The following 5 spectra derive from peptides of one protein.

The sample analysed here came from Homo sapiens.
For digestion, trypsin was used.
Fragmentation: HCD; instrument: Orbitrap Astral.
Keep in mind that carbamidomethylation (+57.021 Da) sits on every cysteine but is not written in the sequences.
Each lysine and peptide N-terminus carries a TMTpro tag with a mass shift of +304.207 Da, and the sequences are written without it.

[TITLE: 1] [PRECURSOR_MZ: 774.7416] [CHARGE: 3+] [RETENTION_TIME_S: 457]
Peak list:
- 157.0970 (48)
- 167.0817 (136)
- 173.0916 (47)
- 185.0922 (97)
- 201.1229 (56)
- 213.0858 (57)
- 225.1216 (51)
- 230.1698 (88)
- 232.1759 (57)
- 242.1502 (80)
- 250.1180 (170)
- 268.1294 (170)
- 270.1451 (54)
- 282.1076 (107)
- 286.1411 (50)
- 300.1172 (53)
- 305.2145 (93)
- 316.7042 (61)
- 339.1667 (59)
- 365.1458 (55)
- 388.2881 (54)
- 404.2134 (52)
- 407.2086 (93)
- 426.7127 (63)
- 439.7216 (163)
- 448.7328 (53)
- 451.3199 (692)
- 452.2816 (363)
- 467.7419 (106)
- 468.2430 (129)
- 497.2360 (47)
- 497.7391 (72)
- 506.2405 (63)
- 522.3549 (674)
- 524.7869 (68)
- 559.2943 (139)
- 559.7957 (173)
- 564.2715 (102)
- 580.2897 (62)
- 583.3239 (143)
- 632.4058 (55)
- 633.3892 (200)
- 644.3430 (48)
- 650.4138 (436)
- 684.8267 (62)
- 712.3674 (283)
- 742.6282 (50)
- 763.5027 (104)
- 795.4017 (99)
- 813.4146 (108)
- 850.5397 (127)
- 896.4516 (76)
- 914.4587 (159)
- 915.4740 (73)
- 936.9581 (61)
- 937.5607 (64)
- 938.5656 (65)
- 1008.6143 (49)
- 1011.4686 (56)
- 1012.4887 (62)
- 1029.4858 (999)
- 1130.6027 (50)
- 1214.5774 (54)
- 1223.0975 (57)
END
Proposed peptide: FMETTDPSTASSLQAK [99%]
Peak identities:
157.10,internal PS-CO
167.08,internal PS-H2O
173.09,internal TA
185.09,internal PS
201.12,internal SL
213.09,internal DP
242.15,internal LQ
268.13,internal PST-H2O
282.11,internal DPS-H2O
286.14,internal PST
300.12,internal DPS
305.21,tag ion
451.32,y1
452.28,b1
522.35,y2
583.32,b2
632.41,y3-H2O
633.39,y3-NH3
650.41,y3
712.37,b3
763.50,y4
795.40,b4-H2O
813.41,b4
850.54,y5
896.45,b5-H2O
914.46,b5
937.56,y6
938.57,y6 M+1
1008.61,y7
1011.47,b6-H2O
1029.49,b6

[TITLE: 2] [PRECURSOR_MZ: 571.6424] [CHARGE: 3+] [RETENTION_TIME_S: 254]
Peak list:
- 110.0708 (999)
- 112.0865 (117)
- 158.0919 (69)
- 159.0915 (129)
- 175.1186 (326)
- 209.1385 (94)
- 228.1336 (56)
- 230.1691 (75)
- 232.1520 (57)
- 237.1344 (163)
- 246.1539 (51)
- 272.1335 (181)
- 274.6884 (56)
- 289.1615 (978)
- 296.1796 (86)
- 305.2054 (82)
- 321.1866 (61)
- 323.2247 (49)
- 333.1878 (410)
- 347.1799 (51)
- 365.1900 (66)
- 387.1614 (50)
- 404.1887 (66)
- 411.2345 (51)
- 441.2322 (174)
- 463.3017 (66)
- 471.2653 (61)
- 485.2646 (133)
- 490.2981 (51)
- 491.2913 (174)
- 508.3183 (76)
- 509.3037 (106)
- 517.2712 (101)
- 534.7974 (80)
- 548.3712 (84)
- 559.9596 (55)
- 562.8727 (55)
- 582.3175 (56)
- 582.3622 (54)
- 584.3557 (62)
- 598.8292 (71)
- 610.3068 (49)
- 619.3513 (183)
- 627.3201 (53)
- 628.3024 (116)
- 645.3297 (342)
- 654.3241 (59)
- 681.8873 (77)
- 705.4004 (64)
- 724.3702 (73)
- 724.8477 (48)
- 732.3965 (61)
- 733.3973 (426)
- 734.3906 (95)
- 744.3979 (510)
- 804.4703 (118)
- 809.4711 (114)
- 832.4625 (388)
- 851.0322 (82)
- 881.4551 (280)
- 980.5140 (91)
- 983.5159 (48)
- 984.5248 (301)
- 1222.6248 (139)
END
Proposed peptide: WQNVHVQIDNR [99%]
Peak identities:
110.07,Imm-H
112.09,Imm-R-NH3
158.09,y1-NH3
159.09,Imm-W
175.12,y1
209.14,internal VH-CO
228.13,internal VQ
237.13,internal VH
272.13,y2-NH3
289.16,y2
365.19,internal HVQ
387.16,y3-NH3
404.19,y3
441.23,y7^2+
463.30,a1
485.26,b5^2+
491.29,b1
517.27,y4
534.80,b6^2+
598.83,b7^2+
619.35,b2
627.32,y5-H2O
628.30,y5-NH3
645.33,y5
705.40,a3
733.40,b3
744.40,y6
804.47,a4
832.46,b4
881.46,y7
1222.62,y10

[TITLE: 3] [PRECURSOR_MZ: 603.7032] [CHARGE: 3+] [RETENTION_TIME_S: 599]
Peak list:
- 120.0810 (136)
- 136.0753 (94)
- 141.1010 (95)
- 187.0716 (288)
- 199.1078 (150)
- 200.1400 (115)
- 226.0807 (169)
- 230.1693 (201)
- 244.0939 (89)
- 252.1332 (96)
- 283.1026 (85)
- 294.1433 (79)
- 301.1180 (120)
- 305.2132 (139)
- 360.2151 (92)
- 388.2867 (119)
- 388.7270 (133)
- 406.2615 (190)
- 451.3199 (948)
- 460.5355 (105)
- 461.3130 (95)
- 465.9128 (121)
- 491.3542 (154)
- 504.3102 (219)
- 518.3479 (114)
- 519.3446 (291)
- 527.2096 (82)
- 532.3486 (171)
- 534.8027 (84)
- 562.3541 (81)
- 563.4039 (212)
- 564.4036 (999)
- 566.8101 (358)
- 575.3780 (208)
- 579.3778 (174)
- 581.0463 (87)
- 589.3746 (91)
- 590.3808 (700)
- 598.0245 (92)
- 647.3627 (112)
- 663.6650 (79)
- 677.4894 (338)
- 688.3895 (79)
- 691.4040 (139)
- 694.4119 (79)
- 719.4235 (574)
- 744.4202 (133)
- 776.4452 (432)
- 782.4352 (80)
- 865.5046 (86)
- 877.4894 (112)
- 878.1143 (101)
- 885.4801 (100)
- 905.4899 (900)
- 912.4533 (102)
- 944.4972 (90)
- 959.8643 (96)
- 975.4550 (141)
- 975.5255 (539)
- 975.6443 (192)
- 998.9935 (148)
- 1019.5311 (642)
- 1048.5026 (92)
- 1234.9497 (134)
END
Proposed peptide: TIAEGENLLLK [99%]
Peak identities:
187.07,internal EG
226.08,internal EN-H2O
244.09,internal EN
305.21,tag ion
406.26,b1
451.32,y1
491.35,a2
519.34,b2
564.40,y2
590.38,b3
598.02,precursor-NH3^3+
677.49,y3
719.42,b4
776.45,b5
877.49,a6
905.49,b6
1019.53,b7

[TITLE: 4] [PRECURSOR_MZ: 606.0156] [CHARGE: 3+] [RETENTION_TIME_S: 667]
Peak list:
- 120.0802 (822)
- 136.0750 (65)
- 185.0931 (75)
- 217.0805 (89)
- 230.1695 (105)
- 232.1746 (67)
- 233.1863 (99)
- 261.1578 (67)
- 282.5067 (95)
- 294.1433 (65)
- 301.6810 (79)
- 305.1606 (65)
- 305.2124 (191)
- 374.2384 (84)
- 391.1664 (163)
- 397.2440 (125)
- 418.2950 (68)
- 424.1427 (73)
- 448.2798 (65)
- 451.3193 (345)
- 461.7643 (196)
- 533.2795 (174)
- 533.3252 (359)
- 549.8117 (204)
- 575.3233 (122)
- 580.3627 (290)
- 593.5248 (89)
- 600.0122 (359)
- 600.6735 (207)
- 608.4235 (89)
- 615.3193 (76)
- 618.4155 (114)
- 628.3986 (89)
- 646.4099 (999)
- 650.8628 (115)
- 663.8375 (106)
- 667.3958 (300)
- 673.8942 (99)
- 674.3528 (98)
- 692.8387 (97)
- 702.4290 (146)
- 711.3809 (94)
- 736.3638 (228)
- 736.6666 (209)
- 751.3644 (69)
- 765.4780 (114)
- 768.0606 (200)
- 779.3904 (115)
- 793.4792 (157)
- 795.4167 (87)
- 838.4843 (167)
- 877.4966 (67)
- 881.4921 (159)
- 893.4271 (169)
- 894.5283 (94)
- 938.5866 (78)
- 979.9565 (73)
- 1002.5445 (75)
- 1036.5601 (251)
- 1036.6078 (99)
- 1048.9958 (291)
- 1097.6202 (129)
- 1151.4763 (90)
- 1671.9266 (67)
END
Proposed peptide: VELFENLSEK [99%]
Peak identities:
120.08,Imm-F
217.08,internal SE
261.16,internal LF
305.21,tag ion
451.32,y1
533.33,b2
580.36,y2
600.01,precursor-H2O^3+
618.42,a3
628.40,b3-H2O
646.41,b3
667.40,y3
765.48,a4
793.48,b4
877.50,y5-NH3
894.53,y5
1036.56,b6

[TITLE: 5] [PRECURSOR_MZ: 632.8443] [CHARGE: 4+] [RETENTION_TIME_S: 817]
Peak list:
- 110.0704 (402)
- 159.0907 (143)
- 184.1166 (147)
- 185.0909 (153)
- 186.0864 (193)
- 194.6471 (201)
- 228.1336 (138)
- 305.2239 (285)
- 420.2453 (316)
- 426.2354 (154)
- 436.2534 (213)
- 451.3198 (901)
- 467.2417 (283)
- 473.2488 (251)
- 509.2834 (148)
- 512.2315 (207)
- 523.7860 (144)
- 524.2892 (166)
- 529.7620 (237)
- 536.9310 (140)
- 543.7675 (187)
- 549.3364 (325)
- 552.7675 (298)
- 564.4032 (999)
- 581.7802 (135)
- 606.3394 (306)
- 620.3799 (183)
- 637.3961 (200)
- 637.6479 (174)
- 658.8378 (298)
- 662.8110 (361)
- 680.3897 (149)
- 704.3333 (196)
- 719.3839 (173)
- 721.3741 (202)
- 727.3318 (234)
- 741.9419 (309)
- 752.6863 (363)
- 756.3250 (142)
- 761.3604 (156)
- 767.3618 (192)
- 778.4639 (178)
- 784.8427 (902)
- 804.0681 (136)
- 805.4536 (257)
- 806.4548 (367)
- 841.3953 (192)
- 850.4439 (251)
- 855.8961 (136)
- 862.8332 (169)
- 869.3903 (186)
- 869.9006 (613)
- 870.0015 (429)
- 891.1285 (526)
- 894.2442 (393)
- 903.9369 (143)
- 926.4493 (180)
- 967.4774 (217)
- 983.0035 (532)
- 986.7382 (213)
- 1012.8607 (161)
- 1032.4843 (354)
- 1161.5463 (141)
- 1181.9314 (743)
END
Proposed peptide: DMTDISHGYEDLGLLLK [99%]
Peak identities:
110.07,Imm-H
420.25,b1
451.32,y1
543.77,b7-H2O^2+
552.77,b7^2+
564.40,y2
662.81,b9^2+
727.33,b10^2+
767.36,b4
784.84,b11^2+
841.40,b12^2+
869.90,b13^2+
926.45,b14^2+
967.48,b6
1161.55,b8

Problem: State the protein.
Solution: Dystonin (DST, Q03001).